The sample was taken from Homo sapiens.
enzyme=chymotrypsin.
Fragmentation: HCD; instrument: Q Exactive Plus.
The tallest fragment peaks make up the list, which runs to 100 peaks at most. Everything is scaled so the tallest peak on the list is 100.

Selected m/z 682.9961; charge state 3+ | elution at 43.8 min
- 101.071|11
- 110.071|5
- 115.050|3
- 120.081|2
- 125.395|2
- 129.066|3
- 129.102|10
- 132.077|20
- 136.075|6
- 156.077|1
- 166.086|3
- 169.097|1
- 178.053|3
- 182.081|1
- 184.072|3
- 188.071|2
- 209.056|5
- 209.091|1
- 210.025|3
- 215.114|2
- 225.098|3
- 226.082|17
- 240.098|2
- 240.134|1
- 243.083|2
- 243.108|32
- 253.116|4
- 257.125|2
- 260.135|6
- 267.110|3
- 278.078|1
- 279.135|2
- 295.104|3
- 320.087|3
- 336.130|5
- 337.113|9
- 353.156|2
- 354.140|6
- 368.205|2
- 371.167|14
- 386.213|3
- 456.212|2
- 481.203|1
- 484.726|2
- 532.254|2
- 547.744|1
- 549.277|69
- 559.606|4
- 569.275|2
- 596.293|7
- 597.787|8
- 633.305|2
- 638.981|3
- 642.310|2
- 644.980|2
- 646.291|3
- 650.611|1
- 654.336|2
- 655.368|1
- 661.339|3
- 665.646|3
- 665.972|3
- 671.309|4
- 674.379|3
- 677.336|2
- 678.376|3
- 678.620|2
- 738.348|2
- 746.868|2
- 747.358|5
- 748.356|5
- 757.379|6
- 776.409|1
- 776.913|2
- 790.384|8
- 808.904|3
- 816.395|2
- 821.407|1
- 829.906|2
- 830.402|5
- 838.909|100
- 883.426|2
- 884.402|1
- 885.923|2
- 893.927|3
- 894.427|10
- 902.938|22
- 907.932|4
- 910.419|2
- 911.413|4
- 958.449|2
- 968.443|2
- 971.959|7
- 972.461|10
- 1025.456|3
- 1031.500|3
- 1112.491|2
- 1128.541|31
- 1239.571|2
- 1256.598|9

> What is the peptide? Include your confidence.
NQQPSQGLGPRGYDPNRY (prob. 99%)

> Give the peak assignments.
m/z 838.91: y15++
m/z 549.28: y4+
m/z 243.11: b2+
m/z 902.94: y16++
m/z 226.08: b2-NH3+
m/z 371.17: b3+
m/z 101.07: Q immonium
m/z 894.43: y16-NH3++
m/z 790.38: y14++
m/z 597.79: y10++
m/z 136.08: Y immonium
m/z 354.14: b3-NH3+
m/z 830.40: y15-NH3++
m/z 559.61: y15+++
m/z 225.10: b2-H2O+
m/z 893.93: y16-H2O++
m/z 646.29: y5-H2O+
m/z 829.91: y15-H2O++
m/z 353.16: b3-H2O+
m/z 746.87: y13++
m/z 958.45: y17-NH3++
m/z 257.13: int(QQ)
m/z 532.25: y4-NH3+
m/z 215.11: a2+
m/z 368.21: int(PNR)
m/z 738.35: y13-NH3++
m/z 644.98: y17+++
m/z 569.28: y9++
m/z 182.08: y1+